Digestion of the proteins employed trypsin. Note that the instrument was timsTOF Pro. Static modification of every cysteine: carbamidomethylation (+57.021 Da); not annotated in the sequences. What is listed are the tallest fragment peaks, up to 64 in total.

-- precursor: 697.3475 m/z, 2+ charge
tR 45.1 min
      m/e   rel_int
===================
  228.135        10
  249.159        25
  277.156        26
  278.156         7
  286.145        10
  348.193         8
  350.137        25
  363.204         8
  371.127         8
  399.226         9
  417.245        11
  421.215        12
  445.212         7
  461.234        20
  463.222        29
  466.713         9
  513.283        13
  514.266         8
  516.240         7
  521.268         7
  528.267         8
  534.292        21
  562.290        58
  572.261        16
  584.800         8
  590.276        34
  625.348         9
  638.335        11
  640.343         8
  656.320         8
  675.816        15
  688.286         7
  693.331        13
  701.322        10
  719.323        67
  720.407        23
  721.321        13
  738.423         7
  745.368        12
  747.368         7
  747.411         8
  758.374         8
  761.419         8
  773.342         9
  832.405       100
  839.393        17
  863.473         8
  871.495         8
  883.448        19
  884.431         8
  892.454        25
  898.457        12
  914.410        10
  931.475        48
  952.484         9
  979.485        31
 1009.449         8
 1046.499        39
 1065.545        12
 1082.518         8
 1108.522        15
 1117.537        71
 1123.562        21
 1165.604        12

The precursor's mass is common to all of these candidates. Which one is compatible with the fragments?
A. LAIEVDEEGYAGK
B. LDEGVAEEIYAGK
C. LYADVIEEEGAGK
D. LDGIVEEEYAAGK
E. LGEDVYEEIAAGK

C

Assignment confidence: 99%
Labelled peaks: 461.23 [y5]; 590.28 [y6]; 719.32 [y7]; 832.41 [y8]; 931.48 [y9]; 1046.50 [y10]; 1117.54 [y11]; 277.16 [b2]; 348.19 [b3]; 463.22 [b4]; 562.29 [b5]; 572.26 [y6-H2O]; 445.21 [b4-H2O]; 249.16 [a2]; 534.29 [a5]; 350.14 [internal-YAD]; 399.23 [internal-ADVI]